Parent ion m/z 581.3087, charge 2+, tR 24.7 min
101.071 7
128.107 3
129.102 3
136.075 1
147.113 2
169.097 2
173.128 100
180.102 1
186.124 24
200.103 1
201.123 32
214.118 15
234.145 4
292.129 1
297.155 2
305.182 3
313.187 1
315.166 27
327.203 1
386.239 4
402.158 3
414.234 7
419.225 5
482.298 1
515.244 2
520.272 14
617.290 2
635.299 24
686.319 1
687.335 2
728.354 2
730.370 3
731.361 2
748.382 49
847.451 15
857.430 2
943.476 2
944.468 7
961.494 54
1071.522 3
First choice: TVNVIDTNASK - 0.99
Mods: none
Molecular formula: C48H84N14O19
Backbone bonds with an ion: 9 of 10
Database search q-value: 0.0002
Taxon: Toxoplasma gondii
Order taken from the database: T1-V2
Fragment annotation: 147.113 y1; 234.145 y2; 305.182 y3; 419.225 y4; 520.272 y5; 635.299 y6; 748.382 y7; 847.451 y8; 961.494 y9; 201.123 b2; 315.166 b3; 414.234 b4; 857.430 b8; 129.102 y1-H2O; 617.290 y6-H2O; 730.370 y7-H2O; 731.361 y7-NH3; 943.476 y9-H2O; 944.468 y9-NH3; 297.155 b3-H2O; 173.128 a2; 386.239 a4; 186.124 int VN-CO; 214.118 int VN; 313.187 int VNV; 327.203 int NVI; 402.158 int DTNA

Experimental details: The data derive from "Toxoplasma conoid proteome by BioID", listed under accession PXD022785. Organism(s): Toxoplasma gondii RH. The study sought to identify conoid-associated proteins in Toxoplasma gondii tachyzoites by proximity biotinylation (BioID). Three apical bait proteins (SAS6L, RNG2, MORN3) were fused to the biotin ligase BirA*, and streptavidin-enriched proteins were compared with those from the untagged parental line by label-free spectral counting. Recorded for this sample: strain: RH Δku80 TATi; material: tachyzoites; treatment: biotin; dose: 150 µM; time: 24 h; medium: ED1 medium in human foreskin fibroblasts; extract: streptavidin pulldown. Protease used: trypsin. The data come from Q Exactive.